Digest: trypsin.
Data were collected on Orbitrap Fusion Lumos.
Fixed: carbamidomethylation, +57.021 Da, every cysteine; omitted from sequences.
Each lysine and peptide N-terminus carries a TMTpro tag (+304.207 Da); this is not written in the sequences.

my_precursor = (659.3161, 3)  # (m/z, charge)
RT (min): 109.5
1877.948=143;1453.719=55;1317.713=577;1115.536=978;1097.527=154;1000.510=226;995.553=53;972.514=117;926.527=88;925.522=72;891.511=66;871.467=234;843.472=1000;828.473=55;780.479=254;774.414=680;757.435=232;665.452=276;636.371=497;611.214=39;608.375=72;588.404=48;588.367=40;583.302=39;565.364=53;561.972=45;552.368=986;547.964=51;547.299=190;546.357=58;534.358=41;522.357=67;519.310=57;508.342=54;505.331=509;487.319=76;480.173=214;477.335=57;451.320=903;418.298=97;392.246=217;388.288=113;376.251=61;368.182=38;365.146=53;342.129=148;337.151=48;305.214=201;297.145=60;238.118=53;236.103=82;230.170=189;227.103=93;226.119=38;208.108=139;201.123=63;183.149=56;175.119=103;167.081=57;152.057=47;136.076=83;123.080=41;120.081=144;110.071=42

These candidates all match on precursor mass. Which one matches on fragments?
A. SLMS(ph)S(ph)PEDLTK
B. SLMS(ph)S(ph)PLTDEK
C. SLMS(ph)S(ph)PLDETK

A: SLMS(ph)S(ph)PEDLTK. Matched fragment ions of the b and y series: 7 for A, 4 for B and 5 for C.

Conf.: high, 99%
Identified fragments:
  552.37 y2
  451.32 y1
  505.33 b2
  636.37 b3
  665.45 y3
  780.48 y4
  392.25 b1
  305.21 whole tag
  342.13 int PED
  487.32 b2-H2O
  608.38 a3
  891.51 y5-H2O
  477.34 a2
  534.36 y2-H2O